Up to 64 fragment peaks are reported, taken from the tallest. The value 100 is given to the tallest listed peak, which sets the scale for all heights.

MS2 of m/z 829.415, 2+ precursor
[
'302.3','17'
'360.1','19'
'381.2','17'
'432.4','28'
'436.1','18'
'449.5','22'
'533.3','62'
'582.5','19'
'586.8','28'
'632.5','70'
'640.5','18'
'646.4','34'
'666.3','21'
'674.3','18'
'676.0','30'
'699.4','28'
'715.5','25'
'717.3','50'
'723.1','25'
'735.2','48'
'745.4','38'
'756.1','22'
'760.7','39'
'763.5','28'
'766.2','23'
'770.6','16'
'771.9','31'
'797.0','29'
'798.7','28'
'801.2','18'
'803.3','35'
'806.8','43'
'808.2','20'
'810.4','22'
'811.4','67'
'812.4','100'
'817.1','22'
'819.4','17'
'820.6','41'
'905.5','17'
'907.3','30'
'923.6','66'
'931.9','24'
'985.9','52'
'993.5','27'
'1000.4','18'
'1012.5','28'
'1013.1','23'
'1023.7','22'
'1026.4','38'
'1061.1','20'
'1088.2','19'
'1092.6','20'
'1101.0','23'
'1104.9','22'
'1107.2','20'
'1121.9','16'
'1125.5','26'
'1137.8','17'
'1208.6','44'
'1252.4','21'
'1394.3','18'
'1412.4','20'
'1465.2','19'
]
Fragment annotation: 432.4: y3 +WAR; 533.3: y4 +T; 632.5: y5 +V; 760.7: y6 +Q; 923.6: y7 +Y; 1137.8: y9 +TI; 735.2: b6; 1026.4: b8 +YQ; 1125.5: b9 +V; 905.5: y7-18; 1208.6: b10-18; 820.6: precursor-18^2+
Top candidate: YLEDTIYQVTWAR
Certainty: 0.99
Not ruled out: -
Modified residues: none | Formula: C77H112N18O23 | Calculated mass: 1656.8148 Da | Intensity explained: 26% | Precursor neutral mass: 1656.815 Da | Stretches of unproven order: Y1-D4, T5-I6, W11-R13

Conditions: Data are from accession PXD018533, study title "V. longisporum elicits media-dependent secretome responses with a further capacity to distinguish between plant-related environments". This one is from Verticillium longisporum. Sample details: strain: Vl43; material: culture supernatant (exoproteome); medium: simulated xylem medium; time: 4 days in test medium after 4 days pre-culture. Proteins were cut into peptides with trypsin. Spectra from LTQ Orbitrap Velos, fragmentation method CID. Fragment tolerance: 0.5 m/z.